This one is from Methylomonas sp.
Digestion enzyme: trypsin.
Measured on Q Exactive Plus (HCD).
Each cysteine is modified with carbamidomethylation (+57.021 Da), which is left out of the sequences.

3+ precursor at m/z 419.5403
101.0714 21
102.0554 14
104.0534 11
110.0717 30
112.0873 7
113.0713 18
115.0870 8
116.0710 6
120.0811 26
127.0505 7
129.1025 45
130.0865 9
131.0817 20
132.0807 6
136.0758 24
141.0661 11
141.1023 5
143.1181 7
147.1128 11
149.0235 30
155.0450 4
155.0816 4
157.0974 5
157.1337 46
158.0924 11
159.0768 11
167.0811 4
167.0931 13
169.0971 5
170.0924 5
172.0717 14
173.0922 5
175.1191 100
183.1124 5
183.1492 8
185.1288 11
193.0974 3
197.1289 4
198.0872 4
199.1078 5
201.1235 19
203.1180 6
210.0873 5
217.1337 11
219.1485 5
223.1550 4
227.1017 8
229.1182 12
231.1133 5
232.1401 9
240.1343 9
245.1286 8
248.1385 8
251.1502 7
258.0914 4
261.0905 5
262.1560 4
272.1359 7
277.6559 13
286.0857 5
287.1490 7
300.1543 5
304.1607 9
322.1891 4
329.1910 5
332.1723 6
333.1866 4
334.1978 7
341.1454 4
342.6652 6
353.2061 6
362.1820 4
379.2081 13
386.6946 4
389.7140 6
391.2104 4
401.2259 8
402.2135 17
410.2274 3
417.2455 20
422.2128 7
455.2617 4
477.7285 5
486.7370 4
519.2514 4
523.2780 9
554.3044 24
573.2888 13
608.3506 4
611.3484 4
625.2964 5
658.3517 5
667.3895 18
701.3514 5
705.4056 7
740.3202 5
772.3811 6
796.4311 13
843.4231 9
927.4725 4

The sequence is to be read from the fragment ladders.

Precursor (3+) at m/z 419.5403: neutral mass 1255.599 Da.

The y-ion series, read from the C-terminus, with a start of 19.018 (water plus a proton):
y1 175.1191: +156.1013 = R
y2 304.1607: +129.0416 = E
y3 417.2455: +113.0848 = L/I
y4 554.3044: +137.0589 = H
y5 667.3895: +113.0851 = L/I
y6 796.4311: +129.0416 = E
y7 927.4725: +131.0414 = M
Gap from the last y ion to MH+: 329.13 = unidentified residues

Reading, N- to C-terminus: [329.13]MELHLER (unresolved stretches are given as masses). I and L are not distinguished.

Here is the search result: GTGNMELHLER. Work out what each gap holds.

The gap of 329.13 is GTGN, calculated 329.134.
Peptide mass: 1255.598 Da (calculated).

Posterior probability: 99%
Peak annotations:
- 102.0554: imm. E
- 104.0534: imm. M
- 110.0717: imm. H
- 112.0873: imm. R-NH3
- 131.0817: a2
- 141.0661: b2-H2O
- 158.0924: y1-NH3
- 159.0768: b2
- 175.1191: y1
- 198.0872: b3-H2O
- 277.6559: y4(2+)
- 304.1607: y2
- 334.1978: y5(2+)
- 389.7140: y6-H2O(2+)
- 417.2455: y3
- 554.3044: y4
- 667.3895: y5
- 796.4311: y6
- 927.4725: y7